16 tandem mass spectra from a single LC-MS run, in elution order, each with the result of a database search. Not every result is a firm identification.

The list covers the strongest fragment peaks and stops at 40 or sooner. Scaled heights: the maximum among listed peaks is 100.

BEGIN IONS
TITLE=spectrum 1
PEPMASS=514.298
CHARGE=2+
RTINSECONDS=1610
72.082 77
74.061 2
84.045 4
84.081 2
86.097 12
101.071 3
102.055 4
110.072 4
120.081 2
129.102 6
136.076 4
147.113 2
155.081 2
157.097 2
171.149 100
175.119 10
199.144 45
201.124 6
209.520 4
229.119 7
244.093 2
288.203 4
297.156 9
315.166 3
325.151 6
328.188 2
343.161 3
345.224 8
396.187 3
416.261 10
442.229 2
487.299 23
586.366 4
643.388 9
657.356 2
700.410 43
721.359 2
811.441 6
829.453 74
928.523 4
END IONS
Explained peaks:
a2	171.15
imm. V	72.08
y9	829.45
b2	199.14
y8	700.41
y5	487.30
imm. L/I	86.10
y1	175.12
y4	416.26
y7	643.39
y3	345.22
int(VE)	229.12
y9-H2O	811.44
int(GV-CO)	129.10
int(VE-CO)	201.12
y10	928.52
y6	586.37
imm. E	102.06
imm. E-H2O	84.05
y2	288.20
int(VEGG)	343.16
b5	442.23
int(EGG)	244.09
b3	328.19
int(GV)	157.10
ID: VVEGGVAAGIR
Estimated confidence: near certain, 99%
Chemical formula: C44H78N14O14 | Cleavages seen: 10 of 10

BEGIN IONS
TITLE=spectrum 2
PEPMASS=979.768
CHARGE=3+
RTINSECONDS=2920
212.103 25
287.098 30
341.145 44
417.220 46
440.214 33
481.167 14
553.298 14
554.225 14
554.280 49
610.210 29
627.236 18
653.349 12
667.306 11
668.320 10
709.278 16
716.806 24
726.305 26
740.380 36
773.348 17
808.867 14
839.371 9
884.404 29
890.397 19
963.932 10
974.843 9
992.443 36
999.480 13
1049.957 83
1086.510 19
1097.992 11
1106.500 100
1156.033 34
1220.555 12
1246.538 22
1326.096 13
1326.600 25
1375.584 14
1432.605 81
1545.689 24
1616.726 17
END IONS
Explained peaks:
y20^2+	1106.50
y19^2+	1049.96
y13	1432.61
y5	554.28
y4	417.22
int(PNE)	341.15
y7	740.38
y18^2+	992.44
y21^2+	1156.03
int(PNEV)	440.21
b3	287.10
b6-NH3	610.21
y24^3+	884.40
b7	726.31
y24^2+ iso1	1326.60
int(NP)	212.10
y14	1545.69
y13^2+	716.81
y11	1246.54
y10	1086.51
y16^2+	890.40
b6	627.24
y14^2+	773.35
y15	1616.73
b7-NH3	709.28
y12	1375.58
b5-NH3	481.17
y15^2+	808.87
int(PNEVL)	553.30
y24^2+	1326.10
y9	999.48
y22^2+	1220.56
y6	653.35
y20-NH3^2+	1097.99
int(PNEVLN(deam))	668.32
y17^2+	963.93
ID: N(deam)GNPNEVLN(deam)GFYAIGEC(cam)SC(cam)VSVHGANR
Estimated confidence: very likely, 85%
Could also be: NGN(deam)PNEVLN(deam)GFYAIGEC(cam)SC(cam)VSVHGANR (long shot, 15%)
The doubt is over which residue is modified.
Chemical formula: C122H185N37O44S2 | Cleavages seen: 19 of 26

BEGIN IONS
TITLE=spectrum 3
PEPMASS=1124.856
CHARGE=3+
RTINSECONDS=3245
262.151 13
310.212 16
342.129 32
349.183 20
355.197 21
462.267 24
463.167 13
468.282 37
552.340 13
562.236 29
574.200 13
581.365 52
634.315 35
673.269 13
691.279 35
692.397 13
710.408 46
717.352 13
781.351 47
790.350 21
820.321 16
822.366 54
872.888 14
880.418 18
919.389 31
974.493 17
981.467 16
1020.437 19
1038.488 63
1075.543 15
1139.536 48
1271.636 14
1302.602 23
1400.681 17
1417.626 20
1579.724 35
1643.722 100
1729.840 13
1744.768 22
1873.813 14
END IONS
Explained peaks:
y15	1643.72
y10	1038.49
y15^2+	822.37
b6	581.37
y11	1139.54
y7	781.35
b7	710.41
b5	468.28
y15-CH4SO	1579.72
int(PM(diox)MAVE)	691.28
y6	634.32
int(PED)	342.13
int(PM(diox)MAV)	562.24
y4	462.27
y12	1302.60
y16	1744.77
b4	355.20
y3	349.18
y13	1417.63
y8	880.42
b13	1400.68
y10-CH4SO	974.49
y9	981.47
int(PVL)	310.21
y11-CH4SO	1075.54
b12	1271.64
y17	1873.81
y16^2+	872.89
int(PVLLE)	552.34
y2	262.15
y7-CH4SO	717.35
b7-H2O	692.40
int(PM(diox)MA)	463.17
b16	1729.84
ID: ASPVLLEPM(diox)MAVEVETPEDYTGTVM(ox)GDLSSR
Estimated confidence: toss-up, 45%
Could also be: ASPVLLEPMM(diox)AVEVETPEDYTGTVM(ox)GDLSSR (toss-up, 45%)
The doubt is over which residue is modified.

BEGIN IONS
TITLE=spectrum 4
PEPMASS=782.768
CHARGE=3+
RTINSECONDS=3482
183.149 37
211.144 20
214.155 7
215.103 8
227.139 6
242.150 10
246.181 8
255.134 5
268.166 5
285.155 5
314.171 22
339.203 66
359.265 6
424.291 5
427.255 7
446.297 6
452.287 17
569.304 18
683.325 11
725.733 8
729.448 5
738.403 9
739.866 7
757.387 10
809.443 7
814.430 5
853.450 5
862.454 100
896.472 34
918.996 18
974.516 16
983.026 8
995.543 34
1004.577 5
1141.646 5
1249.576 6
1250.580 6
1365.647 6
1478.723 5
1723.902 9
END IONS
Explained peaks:
y16^2+	862.45
int(PIQ)	339.20
int(VVD)	314.17
y17^2+	919.00
int(PIQI)	452.29
y18-NH3^2+	974.52
y14^2+	757.39
int(LGA)	242.15
y16	1723.90
y20^3+	725.73
y18^2+	983.03
y2	246.18
int(VVDL)	427.26
y3	359.27
y9	1004.58
y7	729.45
int(QGV)	285.16
b3	268.17
y10	1141.65
y16-H2O^2+	853.45
ID: AVPIQIPLGAEDHFQGVVDLVK isolated at M+1
Estimated confidence: very likely, 90%
Chemical formula: C108H173N27O31 | Cleavages seen: 11 of 21

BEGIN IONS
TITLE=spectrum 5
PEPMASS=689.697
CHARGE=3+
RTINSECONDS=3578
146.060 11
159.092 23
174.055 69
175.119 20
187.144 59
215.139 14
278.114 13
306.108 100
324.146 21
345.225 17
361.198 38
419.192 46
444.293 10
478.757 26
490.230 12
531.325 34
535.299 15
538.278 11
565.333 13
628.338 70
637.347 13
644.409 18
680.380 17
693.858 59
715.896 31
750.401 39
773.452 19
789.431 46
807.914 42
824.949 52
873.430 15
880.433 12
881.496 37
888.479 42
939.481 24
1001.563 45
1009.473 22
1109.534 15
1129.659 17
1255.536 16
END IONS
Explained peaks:
b2	306.11
y15^2+	824.95
y14^2+	789.43
b3	419.19
y9	1001.56
y8	888.48
y16^2+	881.50
y5	531.33
y13^2+	715.90
imm. W	159.09
y1	175.12
y7	773.45
y6	644.41
y10	1129.66
y12^2+	680.38
y3	345.23
a2	278.11
y10^2+	565.33
b4	490.23
y4	444.29
ID: SW(diox)LAFATEKLDELSVLGR
Estimated confidence: very likely, 90%
Chemical formula: C93H147N23O30 | Cleavages seen: 14 of 17

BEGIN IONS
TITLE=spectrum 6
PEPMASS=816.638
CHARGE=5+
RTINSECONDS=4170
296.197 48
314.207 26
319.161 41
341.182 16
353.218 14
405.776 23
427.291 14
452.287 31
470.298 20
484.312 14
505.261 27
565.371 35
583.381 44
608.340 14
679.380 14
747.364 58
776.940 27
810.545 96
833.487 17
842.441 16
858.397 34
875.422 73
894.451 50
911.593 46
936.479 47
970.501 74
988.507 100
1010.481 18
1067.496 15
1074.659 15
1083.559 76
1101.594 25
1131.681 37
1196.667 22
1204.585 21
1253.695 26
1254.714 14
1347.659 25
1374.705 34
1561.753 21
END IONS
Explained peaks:
y9	988.51
y9-H2O	970.50
y8	875.42
y7	747.36
b3-H2O	296.20
b6	583.38
y3	319.16
b6-H2O	565.37
y8-NH3	858.40
b15^2+	776.94
y5	505.26
b3	314.21
y10	1101.59
y12	1347.66
y14	1561.75
b16^2+	833.49
int(PDK)	341.18
b4	427.29
int(PDKPGI)	608.34
b5	484.31
ID: ITVLGVPDKPGIAYQILGPVADANIDVDMIIQNQSVDGK isolated at M+2
Estimated confidence: very likely, 90%
Chemical formula: C181H298N46O58S | Cleavages seen: 14 of 38

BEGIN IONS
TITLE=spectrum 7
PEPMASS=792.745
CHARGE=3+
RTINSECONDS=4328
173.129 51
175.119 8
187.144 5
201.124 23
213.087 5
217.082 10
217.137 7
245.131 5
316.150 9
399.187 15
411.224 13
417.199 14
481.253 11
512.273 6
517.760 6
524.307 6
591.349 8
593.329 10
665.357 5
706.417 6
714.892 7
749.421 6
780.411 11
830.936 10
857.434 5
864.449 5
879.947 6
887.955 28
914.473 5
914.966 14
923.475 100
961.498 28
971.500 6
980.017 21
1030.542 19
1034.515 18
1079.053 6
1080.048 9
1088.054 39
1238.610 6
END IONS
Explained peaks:
y17^2+	923.48
a2	173.13
y20^2+	1088.05
y16^2+	887.96
b2	201.12
y18^2+	980.02
y19^2+	1030.54
b4-H2O	399.19
b4	417.20
y17-NH3^2+	914.97
y14^2+	780.41
y15^2+	830.94
int(DT)	217.08
b3	316.15
y1	175.12
y13^2+	714.89
b5-H2O	512.27
y18-NH3^2+	971.50
y20-H2O^2+	1079.05
y12^2+	665.36
y17-H2O^2+	914.47
ID: SLDTIANTMVAEAGC(cam)ILGNLRR isolated at M+1
Estimated confidence: very likely, 90%
Chemical formula: C98H171N31O33S2 | Cleavages seen: 10 of 21

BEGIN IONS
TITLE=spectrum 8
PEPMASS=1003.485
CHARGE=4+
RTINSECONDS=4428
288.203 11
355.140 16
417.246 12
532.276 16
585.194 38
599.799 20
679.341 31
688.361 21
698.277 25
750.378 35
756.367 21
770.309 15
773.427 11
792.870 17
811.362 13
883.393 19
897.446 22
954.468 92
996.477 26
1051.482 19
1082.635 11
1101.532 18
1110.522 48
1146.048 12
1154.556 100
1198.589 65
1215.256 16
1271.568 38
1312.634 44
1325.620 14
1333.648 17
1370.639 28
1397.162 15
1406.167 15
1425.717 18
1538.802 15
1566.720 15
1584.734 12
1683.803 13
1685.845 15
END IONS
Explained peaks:
y20^2+	1154.56
y8	954.47
y10	1198.59
y11	1312.63
b5-H2O	585.19
y6	750.38
y5	679.34
b6-H2O	698.28
y7	897.45
y10^2+	599.80
y9	1101.53
y12	1425.72
b14-H2O^2+	792.87
y24^2+	1333.65
b3-H2O	355.14
y4	532.28
b25-H2O^2+	1397.16
y13	1538.80
b25^2+	1406.17
b11-H2O	1325.62
b7-H2O	811.36
b15-H2O	1683.80
b14-H2O	1584.73
y20-NH3^2+	1146.05
y3	417.25
y2	288.20
ID: EGWDDLIYTHISATVPGESDHFLINPFGFAFDEIR isolated at M+2
Estimated confidence: very likely, 90%
Chemical formula: C186H262N44O56 | Cleavages seen: 14 of 34

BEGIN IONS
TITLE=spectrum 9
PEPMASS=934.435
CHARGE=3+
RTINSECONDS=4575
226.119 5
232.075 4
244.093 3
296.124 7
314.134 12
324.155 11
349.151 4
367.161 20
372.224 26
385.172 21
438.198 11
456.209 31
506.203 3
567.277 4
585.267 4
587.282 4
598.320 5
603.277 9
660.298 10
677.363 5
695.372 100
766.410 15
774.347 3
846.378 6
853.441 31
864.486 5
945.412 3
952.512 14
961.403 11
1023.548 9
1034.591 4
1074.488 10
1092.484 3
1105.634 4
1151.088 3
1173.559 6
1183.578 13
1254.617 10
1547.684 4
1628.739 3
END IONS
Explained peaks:
y6	695.37
y8	853.44
b5	456.21
y3	372.22
b4	385.17
b4-H2O	367.16
y7	766.41
y9	952.51
y11	1183.58
b3	314.13
b5-H2O	438.20
int(PPE)	324.16
b9	961.40
y12	1254.62
b7	660.30
b10	1074.49
y10	1023.55
b6	603.28
b3-H2O	296.12
b11	1173.56
b8	846.38
y5	598.32
int(PQ)	226.12
y6-H2O	677.36
b6-H2O	585.27
b14	1547.68
int(AC(cam))	232.08
y15	1628.74
int(FGWD)	506.20
int(EN)	244.09
ID: (+26)-EGTAAFGWDLVENMAC(cam)AVSAPPEPQK
Estimated confidence: very likely, 85%
Cleavages seen: 18 of 25

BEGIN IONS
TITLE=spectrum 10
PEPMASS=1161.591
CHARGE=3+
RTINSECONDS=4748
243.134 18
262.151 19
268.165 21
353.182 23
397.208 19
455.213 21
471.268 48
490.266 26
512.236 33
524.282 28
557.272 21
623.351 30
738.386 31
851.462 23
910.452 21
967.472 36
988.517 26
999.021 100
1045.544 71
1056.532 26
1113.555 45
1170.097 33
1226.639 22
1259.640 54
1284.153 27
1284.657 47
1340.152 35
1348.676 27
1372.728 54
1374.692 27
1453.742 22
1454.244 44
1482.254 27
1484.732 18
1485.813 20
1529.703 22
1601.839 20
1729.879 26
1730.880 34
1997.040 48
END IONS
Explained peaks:
y18^2+	999.02
y9	1045.54
y11	1259.64
y12	1372.73
y18	1997.04
y23^2+ iso1	1284.66
y20^2+	1113.56
y26^2+ iso1	1454.24
y24-NH3^2+	1340.15
y15 iso1	1730.88
int(PAVED)	512.24
y21^2+	1170.10
y5	623.35
y4	524.28
y24^2+	1348.68
y23^2+	1284.15
y27^2+	1482.25
y19^2+	1056.53
y15	1729.88
y8	988.52
y7	851.46
b4-H2O	353.18
y26^2+	1453.74
y22^2+	1226.64
b6-H2O	557.27
int(PIED)	455.21
int(GPI)	268.17
y13	1485.81
int(GPIE)	397.21
y2	262.15
b14	1484.73
b2	243.13
ID: ELAGFGPIEDLLNDPAVEDILVN(deam)GHLDVYVSR isolated at M+2
Estimated confidence: very likely, 90%
Chemical formula: C156H242N38O52 | Cleavages seen: 20 of 31

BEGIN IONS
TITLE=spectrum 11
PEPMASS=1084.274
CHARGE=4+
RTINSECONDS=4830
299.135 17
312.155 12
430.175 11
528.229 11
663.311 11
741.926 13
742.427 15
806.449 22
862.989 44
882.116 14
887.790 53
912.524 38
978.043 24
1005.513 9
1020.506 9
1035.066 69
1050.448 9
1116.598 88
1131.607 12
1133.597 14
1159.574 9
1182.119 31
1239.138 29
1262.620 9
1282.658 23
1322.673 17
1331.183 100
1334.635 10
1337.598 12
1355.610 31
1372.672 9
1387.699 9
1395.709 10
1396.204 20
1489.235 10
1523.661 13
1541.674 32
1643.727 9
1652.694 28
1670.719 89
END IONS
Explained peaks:
y23^2+	1331.18
b14	1670.72
y19^2+	1116.60
y18^2+	1035.07
y23^3+	887.79
y15^2+	862.99
y16^2+	912.52
b13	1541.67
y20^2+	1182.12
b11	1355.61
y21^2+	1239.14
b14-H2O	1652.69
y17^2+	978.04
y22^2+	1282.66
y14^2+	806.45
y24^2+ iso1	1396.20
y23-NH3^2+	1322.67
int(PSN)	299.14
y13^2+ iso1	742.43
y13^2+	741.93
b13-H2O	1523.66
b3-H2O	312.16
b11-H2O	1337.60
b5-H2O	528.23
int(PSNM)	430.18
y34^3+	1334.64
y24^2+	1395.71
y32^3+	1262.62
b18^2+	1050.45
b28-H2O^2+	1643.73
ID: ESLDTYFRDLDGEEPSNMYNMVLEAVERPLLEAVMVR isolated at M+3
Estimated confidence: very likely, 90%
Chemical formula: C188H296N48O63S3 | Cleavages seen: 15 of 36

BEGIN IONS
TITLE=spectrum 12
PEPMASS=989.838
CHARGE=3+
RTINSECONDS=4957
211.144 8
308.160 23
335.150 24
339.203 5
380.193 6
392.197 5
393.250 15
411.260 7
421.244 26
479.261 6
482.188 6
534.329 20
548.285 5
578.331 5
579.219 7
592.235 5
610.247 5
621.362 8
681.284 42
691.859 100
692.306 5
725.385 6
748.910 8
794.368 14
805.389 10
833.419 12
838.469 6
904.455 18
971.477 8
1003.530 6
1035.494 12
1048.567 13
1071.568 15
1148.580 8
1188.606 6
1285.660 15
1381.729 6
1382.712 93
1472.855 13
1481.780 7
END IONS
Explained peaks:
y9	904.46
y8	833.42
y10	1035.49
y11	1148.58
b8	971.48
y7-NH3^2+	380.19
y3	392.20
y5	548.29
ID: RFPDPLMNPYLGFSALLMAGLDGVMNK
Estimated confidence: very likely, 90%
Chemical formula: C135H211N33O36S3 | Cleavages seen: 7 of 26

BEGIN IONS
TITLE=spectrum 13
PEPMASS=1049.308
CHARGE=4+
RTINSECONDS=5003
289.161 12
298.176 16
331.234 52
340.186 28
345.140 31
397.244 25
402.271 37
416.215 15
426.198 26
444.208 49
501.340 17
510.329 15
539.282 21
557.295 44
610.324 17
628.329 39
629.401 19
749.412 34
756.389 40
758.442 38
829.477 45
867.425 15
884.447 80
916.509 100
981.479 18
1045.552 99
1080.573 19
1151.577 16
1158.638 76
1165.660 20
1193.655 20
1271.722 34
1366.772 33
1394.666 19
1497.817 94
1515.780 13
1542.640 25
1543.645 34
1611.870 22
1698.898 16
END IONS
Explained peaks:
y9	916.51
y10	1045.55
y14	1497.82
b9	884.45
y11	1158.64
y3	331.23
b5	444.21
y8	829.48
b6	557.30
b8	756.39
b7	628.33
y7	758.44
y4	402.27
y12	1271.72
y14^2+	749.41
b4	345.14
int(PEL)	340.19
b5-H2O	426.20
y15	1611.87
b6-H2O	539.28
b12	1193.66
a12	1165.66
b11	1080.57
y6	629.40
y5	501.34
b7-H2O	610.32
y16	1698.90
b9-NH3	867.43
a5	416.22
ID: SAADVLAQQPVLNTIGQTLQIFNASNPELLESAEQVAAIK isolated at M+2
Estimated confidence: likely, 65%
Could also be: SAADVLAQQPVLN(deam)TIGQTLQIFNASNPELLESAEQVAAIK isolated at M+1 (long shot, 15%); SAADVLAQQPVLNTIGQTLQIFN(deam)ASNPELLESAEQVAAIK isolated at M+1 (long shot, 10%)
The 1 Da shift has two readings: isotope or deamidation.

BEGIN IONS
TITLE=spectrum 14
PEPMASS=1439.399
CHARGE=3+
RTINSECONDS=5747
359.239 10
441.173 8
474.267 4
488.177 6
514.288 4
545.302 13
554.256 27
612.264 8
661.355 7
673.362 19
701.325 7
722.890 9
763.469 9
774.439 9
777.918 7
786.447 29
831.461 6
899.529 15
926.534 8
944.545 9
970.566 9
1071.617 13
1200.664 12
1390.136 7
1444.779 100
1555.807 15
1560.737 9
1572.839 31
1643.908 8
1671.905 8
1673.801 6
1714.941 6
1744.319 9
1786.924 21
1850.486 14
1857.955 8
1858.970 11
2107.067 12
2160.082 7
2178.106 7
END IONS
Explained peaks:
y13	1444.78
y14	1572.84
y7	786.45
b17	1786.92
y6	673.36
y14-NH3	1555.81
y8	899.53
y5	545.30
y10	1071.62
y11	1200.66
y17 iso1	1858.97
y3	359.24
b9	944.55
y9	970.57
b15	1560.74
b7	774.44
y13^2+	722.89
y15	1671.91
y17	1857.96
b9-H2O	926.53
y14-H2O^2+	777.92
int(DWAD)	488.18
b8	831.46
b5	514.29
y4	474.27
ID: LLADTLFGIEDEAGDLLQAGIDWADVQPFETAILQADAIR isolated at M+2
Estimated confidence: near certain, 98%
Chemical formula: C194H301N47O64 | Cleavages seen: 19 of 39

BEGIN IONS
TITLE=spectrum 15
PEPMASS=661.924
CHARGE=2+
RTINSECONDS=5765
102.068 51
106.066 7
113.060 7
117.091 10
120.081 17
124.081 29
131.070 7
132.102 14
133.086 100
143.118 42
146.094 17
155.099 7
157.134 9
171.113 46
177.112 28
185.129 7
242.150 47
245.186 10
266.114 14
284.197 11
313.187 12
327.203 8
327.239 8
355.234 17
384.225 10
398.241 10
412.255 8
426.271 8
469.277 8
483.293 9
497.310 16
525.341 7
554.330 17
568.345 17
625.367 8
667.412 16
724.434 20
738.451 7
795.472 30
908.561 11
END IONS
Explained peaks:
b3	242.15
b2	171.11
a2	143.12
b10	795.47
b9	724.43
b7	568.35
b4	355.23
b8	667.41
b6	497.31
y1	132.10
int(AAAV)	313.19
b11	908.56
y3-H2O	284.20
y2	245.19
int(AI-CO)	157.13
b5	426.27
a4	327.24
int(AIAA)	327.20
int(AI)	185.13
ID: AVAIAAAVGALIGLL
Estimated confidence: toss-up, 50%
Could also be: AVALAAAVGALIGLL (toss-up, 50%)
I/L variants: identical fragment masses.

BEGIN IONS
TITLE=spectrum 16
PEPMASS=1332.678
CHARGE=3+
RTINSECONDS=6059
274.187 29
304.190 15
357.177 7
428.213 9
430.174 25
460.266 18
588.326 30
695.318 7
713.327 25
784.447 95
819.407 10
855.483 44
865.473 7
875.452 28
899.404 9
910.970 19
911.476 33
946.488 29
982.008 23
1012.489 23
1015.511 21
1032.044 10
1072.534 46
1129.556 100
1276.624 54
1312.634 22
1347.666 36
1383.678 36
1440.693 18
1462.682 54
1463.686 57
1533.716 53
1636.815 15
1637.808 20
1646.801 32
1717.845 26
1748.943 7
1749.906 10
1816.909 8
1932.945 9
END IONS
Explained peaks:
y10	1129.56
y6	784.45
y13 iso1	1463.69
y11	1276.62
y13	1462.68
y14	1533.72
y9	1072.53
y7	855.48
y12	1347.67
b14	1383.68
y15	1646.80
y4	588.33
y2	274.19
y16	1717.85
b5	430.17
b8	713.33
b10	1012.49
b13	1312.63
y8	1015.51
b17 iso1	1637.81
b15	1440.69
y3	460.27
b17	1636.82
b18	1749.91
b9	899.40
y17	1816.91
int(AAVD)	357.18
b8-H2O	695.32
ID: GSGPMPSVWISNVAGPVIAAAVDVALADAFGGC(cam)APVQWVR isolated at M+3
Estimated confidence: near certain, 99%
Chemical formula: C180H278N48O51S2 | Cleavages seen: 24 of 39

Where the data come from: Derived from Cupriavidus necator H16. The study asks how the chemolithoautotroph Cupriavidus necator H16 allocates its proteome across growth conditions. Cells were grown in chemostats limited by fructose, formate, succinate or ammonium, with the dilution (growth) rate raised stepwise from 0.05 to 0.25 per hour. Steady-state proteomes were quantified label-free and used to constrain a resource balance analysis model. Sample conditions: strain: H16 (DSM 428); genome: GCA_000009285.2; material: whole cells; setting: chemostat steady state; medium: minimal medium, ammonium limitation (fructose carbon source); dilution rate: 0.20 per hour. Peptides were produced with trypsin as the protease. MS/MS on Q Exactive HF, fragmentation by HCD.